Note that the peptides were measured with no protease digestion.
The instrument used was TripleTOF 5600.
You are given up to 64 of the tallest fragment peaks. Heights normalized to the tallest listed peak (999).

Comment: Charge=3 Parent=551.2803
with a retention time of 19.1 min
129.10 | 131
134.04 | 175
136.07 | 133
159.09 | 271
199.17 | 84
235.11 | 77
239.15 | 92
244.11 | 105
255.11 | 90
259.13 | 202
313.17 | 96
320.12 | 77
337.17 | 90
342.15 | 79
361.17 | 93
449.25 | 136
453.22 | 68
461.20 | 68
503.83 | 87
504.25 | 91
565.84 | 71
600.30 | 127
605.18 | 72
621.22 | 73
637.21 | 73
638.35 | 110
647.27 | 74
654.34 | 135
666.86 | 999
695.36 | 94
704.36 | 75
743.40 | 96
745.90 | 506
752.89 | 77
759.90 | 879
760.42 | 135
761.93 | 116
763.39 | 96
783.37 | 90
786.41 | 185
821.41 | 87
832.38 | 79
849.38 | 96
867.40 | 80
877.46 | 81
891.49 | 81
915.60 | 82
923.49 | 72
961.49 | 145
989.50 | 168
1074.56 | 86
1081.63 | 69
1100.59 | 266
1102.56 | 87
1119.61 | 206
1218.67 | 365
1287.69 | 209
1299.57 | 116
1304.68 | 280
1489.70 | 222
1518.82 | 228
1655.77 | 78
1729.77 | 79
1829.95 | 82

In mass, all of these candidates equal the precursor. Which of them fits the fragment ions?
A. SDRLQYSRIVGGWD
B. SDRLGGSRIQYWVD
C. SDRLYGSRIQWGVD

The answer is A, SDRLQYSRIVGGWD. How many b and y ions does each candidate match? 10 for A, 4 for B and 3 for C.

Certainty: 0.99
Ion assignments: y1 134.04 | y2 320.12 | b5 600.30 | b6 763.39 | b9 1119.61 | b10 1218.67 | b11 2+ 638.35 | b12 2+ 666.86 | b13 1518.82 | b13 2+ 759.90 | b3-NH3 342.15 | b7-H2O 832.38 | b8-NH3 989.50 | b9-NH3 1102.56 | Y immonium 136.07